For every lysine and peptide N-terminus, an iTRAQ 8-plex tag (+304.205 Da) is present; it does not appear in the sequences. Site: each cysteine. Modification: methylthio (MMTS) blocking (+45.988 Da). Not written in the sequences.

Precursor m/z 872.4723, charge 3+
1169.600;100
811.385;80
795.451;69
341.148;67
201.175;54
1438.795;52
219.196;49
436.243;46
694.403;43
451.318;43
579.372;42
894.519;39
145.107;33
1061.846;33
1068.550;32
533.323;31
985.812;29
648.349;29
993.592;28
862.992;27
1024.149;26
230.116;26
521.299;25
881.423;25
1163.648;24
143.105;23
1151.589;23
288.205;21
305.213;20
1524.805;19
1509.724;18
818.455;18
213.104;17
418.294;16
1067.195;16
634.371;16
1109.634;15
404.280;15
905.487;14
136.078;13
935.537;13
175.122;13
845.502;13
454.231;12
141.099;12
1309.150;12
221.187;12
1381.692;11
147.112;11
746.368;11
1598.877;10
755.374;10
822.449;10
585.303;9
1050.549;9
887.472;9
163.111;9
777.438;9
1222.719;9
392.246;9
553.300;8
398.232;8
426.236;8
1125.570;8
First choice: VEN(+0.98)GISYTPDQIVVTN(+0.98)GAK, 99%
Formula: C101[13C]14H187N27[15N]2O39 | Theoretical neutral mass: 2614.3951 Da | Precursor mass error: -0.0 ppm | Intensity explained: 44% | Backbone bonds with an ion: 14 of 18 | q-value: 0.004 | Neutral mass: 2614.395 Da | Order not fixed by the main ion series: G4-I5, P9-Q11, G17-A18
Matched peaks:
451.318,y1
579.372,y3
694.403,y4
795.451,y5
398.232,y5++
894.519,y6
993.592,y7
404.280,b1
533.323,b2
648.349,b3
818.455,b5
905.487,b6
1068.550,b7
1169.600,b8
1509.724,b11
777.438,y5-H2O
887.472,b6-H2O
1050.549,b7-H2O
1151.589,b8-H2O
341.148,internal PDQ
454.231,internal PDQI
553.300,internal PDQIV
305.213,tag ion

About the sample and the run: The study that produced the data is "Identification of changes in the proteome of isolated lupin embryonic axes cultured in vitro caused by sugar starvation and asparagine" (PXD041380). Species listed for the study: Lupinus albus and Lupinus mutabilis. Sample details: material: embryonic axes; time: 96 h in vitro culture; medium: Heller medium. Digestion enzyme: trypsin. MS instrument: Q Exactive.